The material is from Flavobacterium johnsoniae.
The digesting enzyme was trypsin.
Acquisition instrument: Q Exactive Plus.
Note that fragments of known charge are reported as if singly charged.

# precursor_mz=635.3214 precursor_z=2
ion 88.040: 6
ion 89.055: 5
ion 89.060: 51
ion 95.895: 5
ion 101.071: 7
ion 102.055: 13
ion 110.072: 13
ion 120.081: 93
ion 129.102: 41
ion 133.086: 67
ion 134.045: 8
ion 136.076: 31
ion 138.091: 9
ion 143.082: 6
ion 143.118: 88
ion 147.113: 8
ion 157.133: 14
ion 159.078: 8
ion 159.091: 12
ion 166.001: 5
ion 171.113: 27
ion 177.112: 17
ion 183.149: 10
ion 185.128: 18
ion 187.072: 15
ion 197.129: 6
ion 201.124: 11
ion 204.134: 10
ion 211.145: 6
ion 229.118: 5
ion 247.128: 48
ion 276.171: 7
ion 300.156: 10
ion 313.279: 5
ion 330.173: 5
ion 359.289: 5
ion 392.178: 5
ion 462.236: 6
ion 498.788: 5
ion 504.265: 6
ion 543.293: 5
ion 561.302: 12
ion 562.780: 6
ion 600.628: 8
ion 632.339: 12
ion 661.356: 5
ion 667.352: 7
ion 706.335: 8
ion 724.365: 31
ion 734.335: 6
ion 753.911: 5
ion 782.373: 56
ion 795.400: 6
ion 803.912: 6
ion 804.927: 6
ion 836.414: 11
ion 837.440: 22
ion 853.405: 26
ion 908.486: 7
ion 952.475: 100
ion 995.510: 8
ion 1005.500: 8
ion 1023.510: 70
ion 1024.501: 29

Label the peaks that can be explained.
134.045 is y1 +D, 247.128 is y2 +L, 171.113 is b2 +GI, 561.302 is b5 +FKD, 724.365 is b6 +Y, 837.440 is b7 +I, 952.475 is b8 +D, 1023.510 is b9 +A, 229.118 is y2-18, 300.156 is y3-18, 543.293 is b5-18, 1005.500 is b9-18, 143.118 is a2, 157.133 is internal AL-28, 159.078 is internal DA-28, 185.128 is internal AL, 187.072 is internal DA, 276.171 is internal FK, 392.178 is internal DYI, 88.040 is Imm-D, 120.081 is Imm-F, 136.076 is Imm-Y

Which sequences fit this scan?
GIFKDYIDALD
Estimated confidence: secure

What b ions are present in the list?
b2, b5, b6, b7, b8 and b9.